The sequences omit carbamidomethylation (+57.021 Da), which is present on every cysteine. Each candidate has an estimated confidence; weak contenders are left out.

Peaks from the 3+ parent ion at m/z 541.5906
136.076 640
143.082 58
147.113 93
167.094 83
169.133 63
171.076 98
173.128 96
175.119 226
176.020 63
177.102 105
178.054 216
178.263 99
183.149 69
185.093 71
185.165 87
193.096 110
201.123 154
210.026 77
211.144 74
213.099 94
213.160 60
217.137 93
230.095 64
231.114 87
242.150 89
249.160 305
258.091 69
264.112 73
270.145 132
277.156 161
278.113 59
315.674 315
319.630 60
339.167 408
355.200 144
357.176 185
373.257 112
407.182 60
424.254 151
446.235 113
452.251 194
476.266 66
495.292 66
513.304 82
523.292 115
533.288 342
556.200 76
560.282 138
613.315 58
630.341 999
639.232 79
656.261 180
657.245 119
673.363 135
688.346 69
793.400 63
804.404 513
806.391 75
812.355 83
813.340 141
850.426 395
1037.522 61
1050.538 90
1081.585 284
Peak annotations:
m/z 175.119: y1 +R
m/z 373.257: y3 +VV
m/z 533.288: y4 +C
m/z 630.341: y5 +P
m/z 315.674: y5^2
m/z 793.400: y6 +Y
m/z 850.426: y7 +G
m/z 1050.538: y9 +TV
m/z 613.315: y5-17
m/z 556.200: b4-17
m/z 278.113: b4-18^2
m/z 656.261: b5-18
m/z 657.245: b5-17
m/z 812.355: b7-18
m/z 813.340: b7-17
m/z 173.128: int(TV-28)
m/z 201.123: int(TV)
m/z 230.095: int(PC-28)
m/z 258.091: int(PC)
m/z 136.076: immonium Y
Best candidate: QFCHTVGYPCVVR 99%
Mods: only the fixed ones; Formula: C71H107N21O19S2; Monoisotopic mass: 1621.7494 Da; Precursor error: +0.4 ppm; Share of listed intensity explained: 44%; Bond coverage: 7 of 12; Protein: Multifunctional protein CAD (Cad, B2RQC6); Measured neutral mass: 1621.750 Da

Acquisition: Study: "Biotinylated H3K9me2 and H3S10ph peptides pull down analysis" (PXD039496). Species of origin: Mus musculus. Recorded for this sample: strain: EGFP-SSC cell line; material: spermatogonial stem cell lysate; time: 48 h differentiation co-culture; extract: biotin-streptavidin peptide pull-down, on-bead digest. Peptides were produced with trypsin as the protease. For these measurements the instrument was Orbitrap Fusion Lumos. The peak lists were processed by MaxQuant, which moves fragments of known charge to their 1+ m/z.